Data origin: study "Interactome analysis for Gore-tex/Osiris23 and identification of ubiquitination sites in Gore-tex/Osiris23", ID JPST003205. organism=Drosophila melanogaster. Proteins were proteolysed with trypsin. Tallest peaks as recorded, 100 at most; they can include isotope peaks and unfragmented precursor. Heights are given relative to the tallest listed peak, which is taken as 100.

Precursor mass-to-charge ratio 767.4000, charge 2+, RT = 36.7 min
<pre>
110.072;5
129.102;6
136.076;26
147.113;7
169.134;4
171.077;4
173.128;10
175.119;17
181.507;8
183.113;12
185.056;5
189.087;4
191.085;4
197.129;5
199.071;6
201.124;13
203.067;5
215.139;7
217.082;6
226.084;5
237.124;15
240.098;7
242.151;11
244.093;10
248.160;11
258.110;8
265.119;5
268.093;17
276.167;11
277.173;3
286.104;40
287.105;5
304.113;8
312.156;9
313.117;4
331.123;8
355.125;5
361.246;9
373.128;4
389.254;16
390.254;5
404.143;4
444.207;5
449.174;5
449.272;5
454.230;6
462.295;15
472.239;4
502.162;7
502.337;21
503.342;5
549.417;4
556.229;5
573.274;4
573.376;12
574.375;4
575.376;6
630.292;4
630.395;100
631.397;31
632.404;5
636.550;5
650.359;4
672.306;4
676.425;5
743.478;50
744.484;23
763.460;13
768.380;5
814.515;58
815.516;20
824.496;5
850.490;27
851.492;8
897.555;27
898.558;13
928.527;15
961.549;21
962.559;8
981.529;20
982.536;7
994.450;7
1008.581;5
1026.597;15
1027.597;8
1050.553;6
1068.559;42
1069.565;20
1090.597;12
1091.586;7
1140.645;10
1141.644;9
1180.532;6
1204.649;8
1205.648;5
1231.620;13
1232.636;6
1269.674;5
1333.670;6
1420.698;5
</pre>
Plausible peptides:
* LSENEM(+15.99)ALGALLTR | 99%
PTMs: oxidation on M6; Chemical formula: C64H112N18O23S; Monoisotopic mass: 1532.7868 Da; Error: -0.9 ppm; Matched intensity: 53%; Bonds covered: 13 of 13; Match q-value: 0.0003; From protein: Putative rRNA methyltransferase (dSpb1, Q9VXK5); Organism: Drosophila melanogaster; Precursor neutral mass: 1532.785 Da; Residues the ladder does not order: none
Labelled peaks: 173.128 (a2) | 175.119 (y1) | 183.113 (b2-H2O) | 201.124 (b2) | 242.151 (internal ALG) | 276.167 (y2) | 277.173 (y2 13C) | 312.156 (b3-H2O) | 313.117 (internal SEN-H2O) | 331.123 (internal SEN) | 389.254 (y3) | 390.254 (y3 13C) | 444.207 (b4) | 502.337 (y4) | 503.342 (y4 13C) | 556.229 (b5-NH3) | 573.376 (y5) | 574.375 (y5 13C) | 630.395 (y6) | 631.397 (y6 13C) | 632.404 (y6 13C2) | 743.478 (y7) | 744.484 (y7 13C) | 814.515 (y8) | 815.516 (y8 13C) | 897.555 (y9-CH4SO) | 898.558 (y9-CH4SO 13C) | 961.549 (y9) | 962.559 (y9 13C) | 1026.597 (y10-CH4SO) | 1027.597 (y10-CH4SO 13C) | 1090.597 (y10) | 1140.645 (y11-CH4SO) | 1141.644 (y11-CH4SO 13C) | 1204.649 (y11) | 1205.648 (y11 13C) | 1269.674 (y12-CH4SO) | 1333.670 (y12) | 1420.698 (y13)